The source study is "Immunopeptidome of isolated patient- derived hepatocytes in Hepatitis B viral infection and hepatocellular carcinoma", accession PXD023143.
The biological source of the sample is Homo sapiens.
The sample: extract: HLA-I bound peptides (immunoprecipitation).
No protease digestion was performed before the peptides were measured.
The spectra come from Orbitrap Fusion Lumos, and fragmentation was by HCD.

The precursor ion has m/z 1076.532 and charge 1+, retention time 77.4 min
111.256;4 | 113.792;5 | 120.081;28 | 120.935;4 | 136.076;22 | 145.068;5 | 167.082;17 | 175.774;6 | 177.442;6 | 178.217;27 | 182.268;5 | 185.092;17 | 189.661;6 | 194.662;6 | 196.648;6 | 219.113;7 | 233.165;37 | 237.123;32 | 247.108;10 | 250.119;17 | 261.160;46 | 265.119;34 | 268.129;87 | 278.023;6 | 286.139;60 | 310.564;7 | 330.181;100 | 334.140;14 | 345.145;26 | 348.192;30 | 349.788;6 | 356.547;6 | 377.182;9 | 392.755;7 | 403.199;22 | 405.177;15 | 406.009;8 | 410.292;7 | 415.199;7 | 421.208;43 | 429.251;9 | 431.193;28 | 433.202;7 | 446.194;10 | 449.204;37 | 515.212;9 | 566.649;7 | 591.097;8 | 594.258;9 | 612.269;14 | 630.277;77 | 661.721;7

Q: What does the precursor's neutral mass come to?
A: 1075.525 Da, i.e. (m/z − 1.00728) × 1.

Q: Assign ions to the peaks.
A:
internal-PST-H2O 268.129
y5 630.277
internal-PST 286.139
b2 261.160
a2 233.165
internal-PSTY 449.204
b3 348.192
immonium F 120.081
y2 345.145
immonium Y 136.076
y5-H2O 612.269
y3 446.194
y4-H2O 515.212
b4-H2O 429.251

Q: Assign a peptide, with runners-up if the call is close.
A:
- FLSVPSTYY | very high